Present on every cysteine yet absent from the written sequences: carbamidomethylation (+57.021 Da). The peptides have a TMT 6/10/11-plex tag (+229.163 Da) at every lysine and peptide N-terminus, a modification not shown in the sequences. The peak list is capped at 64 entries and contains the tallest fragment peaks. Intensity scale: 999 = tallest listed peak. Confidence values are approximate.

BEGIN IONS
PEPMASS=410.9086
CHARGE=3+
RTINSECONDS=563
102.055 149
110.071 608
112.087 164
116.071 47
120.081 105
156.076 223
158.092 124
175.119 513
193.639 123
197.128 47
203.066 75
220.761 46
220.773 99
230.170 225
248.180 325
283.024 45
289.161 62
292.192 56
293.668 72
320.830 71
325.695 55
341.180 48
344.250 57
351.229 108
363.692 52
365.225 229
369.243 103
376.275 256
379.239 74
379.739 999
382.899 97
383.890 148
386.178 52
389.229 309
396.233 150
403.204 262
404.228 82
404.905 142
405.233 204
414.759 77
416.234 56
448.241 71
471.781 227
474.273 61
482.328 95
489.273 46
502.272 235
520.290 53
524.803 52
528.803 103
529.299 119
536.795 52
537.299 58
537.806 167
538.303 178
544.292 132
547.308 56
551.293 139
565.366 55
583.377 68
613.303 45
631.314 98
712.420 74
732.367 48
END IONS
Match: RLTEVNNR [high]
Modified residues: only the fixed ones
Error: -0.3 ppm
Share of listed intensity explained: 38%
Backbone bonds with an ion: 7 of 7
Species: Oceanidesulfovibrio marinus
Precursor neutral mass: 1229.704 Da
Residues whose order the peaks leave open: none
Interpreted peaks: imm(E) (102.055), imm(R-NH3) (112.087), y1-NH3 (158.092), y1 (175.119), b1 2+ (193.639), cleaved tag (230.170), y2 (289.161), b3-NH3 2+ (292.192), b4 2+ (365.225), y3-NH3 (386.178), y3 (403.204), parent-H2O 3+ (404.905), parent-NH3 3+ (405.233), b5 2+ (414.759), b6 2+ (471.781), b2-NH3 (482.328), y4 (502.272), b7-NH3 2+ (520.290), b7 2+ (528.803), b3-NH3 (583.377), y5-H2O (613.303), y5 (631.314), b4-NH3 (712.420), y6 (732.367)

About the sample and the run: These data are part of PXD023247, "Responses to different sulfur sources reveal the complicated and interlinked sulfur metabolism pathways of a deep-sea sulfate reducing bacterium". The material is from Oceanidesulfovibrio marinus. Sample details: run type: fraction series; strain: CS1; material: cells. Enzyme: trypsin. Spectra were acquired by HCD fragmentation; the instrument was Q Exactive Plus.